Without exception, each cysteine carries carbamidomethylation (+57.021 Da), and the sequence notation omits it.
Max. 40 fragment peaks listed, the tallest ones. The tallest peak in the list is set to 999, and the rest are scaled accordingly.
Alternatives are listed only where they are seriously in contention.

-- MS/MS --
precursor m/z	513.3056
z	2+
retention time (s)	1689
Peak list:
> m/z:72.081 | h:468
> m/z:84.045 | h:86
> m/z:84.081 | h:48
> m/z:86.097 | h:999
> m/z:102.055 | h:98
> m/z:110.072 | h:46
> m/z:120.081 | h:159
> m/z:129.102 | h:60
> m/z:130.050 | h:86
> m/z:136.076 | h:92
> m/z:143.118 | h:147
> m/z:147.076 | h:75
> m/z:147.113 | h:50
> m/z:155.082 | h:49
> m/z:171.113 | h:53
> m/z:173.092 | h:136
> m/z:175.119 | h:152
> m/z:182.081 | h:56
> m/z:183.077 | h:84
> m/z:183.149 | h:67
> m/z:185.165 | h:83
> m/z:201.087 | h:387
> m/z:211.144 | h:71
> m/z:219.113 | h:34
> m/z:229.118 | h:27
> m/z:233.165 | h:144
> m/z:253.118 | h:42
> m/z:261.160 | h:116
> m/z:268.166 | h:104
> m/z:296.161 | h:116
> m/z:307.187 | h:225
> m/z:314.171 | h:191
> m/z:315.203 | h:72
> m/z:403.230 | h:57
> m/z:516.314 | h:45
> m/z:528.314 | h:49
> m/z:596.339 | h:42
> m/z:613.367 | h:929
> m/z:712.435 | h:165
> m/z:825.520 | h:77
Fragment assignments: 175.119 (y1); 403.230 (y3); 516.314 (y4); 613.367 (y5); 307.187 (y5(2+)); 712.435 (y6); 825.520 (y7); 201.087 (b2); 314.171 (b3); 596.339 (y5-NH3); 183.077 (b2-H2O); 296.161 (b3-H2O); 102.055 (a1); 173.092 (a2); 183.149 (int PL-CO); 211.144 (int PL); 229.118 (int VE); 72.081 (imm V); 84.045 (imm E-H2O); 86.097 (imm L/I)
Best hit: EAIVPLVER
Confidence: 99%
PTMs: none; Formula: C46H80N12O14; Calculated mass: 1024.5917 Da; Mass error: +4.8 ppm; Intensity explained: 74%; Cleavages seen: 6 of 8; From protein: Phosphoglucosamine mutase (glmM, B5Y9E8); Specificity: one end was not made by the enzyme

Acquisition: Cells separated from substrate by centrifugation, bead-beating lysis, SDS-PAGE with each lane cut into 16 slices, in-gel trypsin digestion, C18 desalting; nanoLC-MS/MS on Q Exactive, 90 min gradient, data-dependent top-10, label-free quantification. Sample details: organism: SEM1b microbial consortium (Ruminiclostridium thermocellum, Coprothermobacter proteolyticus, Methanothermobacter thermautotrophicus and others); material: cells from culture; medium: spruce cellulose medium; time: 38 h. Protease for the digest: trypsin. Which instrument and fragmentation? Q Exactive and HCD.